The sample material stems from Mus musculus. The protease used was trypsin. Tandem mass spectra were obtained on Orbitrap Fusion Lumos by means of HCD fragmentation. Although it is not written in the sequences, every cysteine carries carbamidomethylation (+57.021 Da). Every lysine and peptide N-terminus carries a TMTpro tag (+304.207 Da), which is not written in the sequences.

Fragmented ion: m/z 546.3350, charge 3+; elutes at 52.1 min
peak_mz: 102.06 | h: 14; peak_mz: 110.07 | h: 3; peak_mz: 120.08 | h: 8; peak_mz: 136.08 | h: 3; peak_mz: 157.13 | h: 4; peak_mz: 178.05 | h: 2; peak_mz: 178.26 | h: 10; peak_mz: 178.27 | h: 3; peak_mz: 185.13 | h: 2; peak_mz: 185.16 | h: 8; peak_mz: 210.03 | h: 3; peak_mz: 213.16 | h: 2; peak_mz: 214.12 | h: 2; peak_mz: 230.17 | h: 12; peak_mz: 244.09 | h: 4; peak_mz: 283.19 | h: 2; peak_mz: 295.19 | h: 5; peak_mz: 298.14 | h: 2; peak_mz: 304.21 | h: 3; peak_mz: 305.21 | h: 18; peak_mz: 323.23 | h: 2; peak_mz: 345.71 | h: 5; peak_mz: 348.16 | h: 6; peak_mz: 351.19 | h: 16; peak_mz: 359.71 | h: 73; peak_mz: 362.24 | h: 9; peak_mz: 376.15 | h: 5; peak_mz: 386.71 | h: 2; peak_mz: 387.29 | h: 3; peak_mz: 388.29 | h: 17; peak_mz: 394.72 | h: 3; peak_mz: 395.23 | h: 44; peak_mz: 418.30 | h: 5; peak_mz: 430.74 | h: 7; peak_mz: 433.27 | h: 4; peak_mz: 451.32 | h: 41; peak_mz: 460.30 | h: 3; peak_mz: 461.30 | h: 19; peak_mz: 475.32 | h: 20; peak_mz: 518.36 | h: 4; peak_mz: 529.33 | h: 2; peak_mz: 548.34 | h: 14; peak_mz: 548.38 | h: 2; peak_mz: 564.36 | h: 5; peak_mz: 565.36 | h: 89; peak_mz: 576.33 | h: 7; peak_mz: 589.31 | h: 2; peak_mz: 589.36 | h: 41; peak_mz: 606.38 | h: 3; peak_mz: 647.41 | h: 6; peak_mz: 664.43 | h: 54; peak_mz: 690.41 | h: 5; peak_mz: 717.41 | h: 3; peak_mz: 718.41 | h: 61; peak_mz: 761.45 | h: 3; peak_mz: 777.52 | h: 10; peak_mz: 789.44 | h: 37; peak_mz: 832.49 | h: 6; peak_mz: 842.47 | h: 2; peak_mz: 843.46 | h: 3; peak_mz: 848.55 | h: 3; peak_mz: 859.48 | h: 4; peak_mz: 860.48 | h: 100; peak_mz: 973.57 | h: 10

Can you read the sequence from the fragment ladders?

Converting the precursor at m/z 546.3350 (3+) to neutral mass gives 1635.983 Da.

y series, C-terminal residue first, counted from water plus a proton (19.018):
y1 451.32: +432.30 = K(+304.21)
y2 565.36: +114.04 = N
y3 664.43: +99.07 = V
y4 777.52: +113.09 = L/I
y5 848.55: +71.03 = A
Gap between the last y ion and the whole peptide (MH+): 788.44 = an unread stretch

b ladder as read from the N-terminus, with a proton (1.007) as the base:
b1 362.24: +361.23 = G with the terminal +304.21
b2 475.32: +113.08 = L/I
b3 589.36: +114.04 = N
b4 718.41: +129.05 = E
b5 789.44: +71.03 = A
b6 860.48: +71.04 = A
b7 973.57: +113.09 = L/I
How far from the last b ion to MH+ minus water? 645.41 = an unread stretch

Matched to GLNEAAIVNK, 1635.981 Da calc. The masses do not tell L from I, so that choice is not read from the ladders.

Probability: 0.99
Assigned peaks: immonium E at 102.06, AI-CO internal at 157.13, AI internal at 185.13, IV-CO internal at 185.16, IV internal at 213.16, VN internal at 214.12, NE internal at 244.09, y2^2 at 283.19, cleaved tag at 305.21, b1 at 362.24, y1 at 451.32, y6^2 at 460.30, b2 at 475.32, y2-NH3 at 548.34, y2 at 565.36, b3 at 589.36, y3-NH3 at 647.41, y3 at 664.43, a4 at 690.41, b4 at 718.41, a5 at 761.45, y4 at 777.52, b5 at 789.44, a6 at 832.49, b6-H2O at 842.47, b6-NH3 at 843.46, y5 at 848.55, b6 at 860.48, b7 at 973.57